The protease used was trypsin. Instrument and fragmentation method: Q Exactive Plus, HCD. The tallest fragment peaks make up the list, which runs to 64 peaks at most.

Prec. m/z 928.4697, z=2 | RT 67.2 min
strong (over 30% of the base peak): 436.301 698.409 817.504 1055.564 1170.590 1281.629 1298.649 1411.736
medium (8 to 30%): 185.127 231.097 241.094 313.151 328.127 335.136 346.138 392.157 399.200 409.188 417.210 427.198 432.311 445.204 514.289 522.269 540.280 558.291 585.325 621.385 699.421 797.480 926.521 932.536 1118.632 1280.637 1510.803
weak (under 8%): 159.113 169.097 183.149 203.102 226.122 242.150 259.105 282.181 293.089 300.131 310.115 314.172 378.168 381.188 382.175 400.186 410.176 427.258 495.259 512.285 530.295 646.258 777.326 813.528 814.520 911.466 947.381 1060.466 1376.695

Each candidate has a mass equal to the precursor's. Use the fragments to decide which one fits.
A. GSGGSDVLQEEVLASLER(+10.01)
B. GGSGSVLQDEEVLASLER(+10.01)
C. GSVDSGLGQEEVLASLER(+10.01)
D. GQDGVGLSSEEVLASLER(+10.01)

Answer: B

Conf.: 0.99
Ions assigned:
y(1)	185.13
b(4)-H2O	241.09
LQ internal	242.15
b(4)	259.11
y(2)	314.17
b(5)-H2O	328.13
b(5)	346.14
a(6)	417.21
b(6)-H2O	427.20
y(3)	427.26
b(6)	445.20
y(4)	514.29
a(7)	530.30
b(7)-H2O	540.28
b(7)	558.29
y(5)	585.33
y(6)	698.41
y(7)	797.48
y(8)	926.52
y(9)	1055.56
y(10)	1170.59
y(11)-H2O	1280.64
y(11)-NH3	1281.63
y(11)	1298.65
y(12)	1411.74
y(13)	1510.80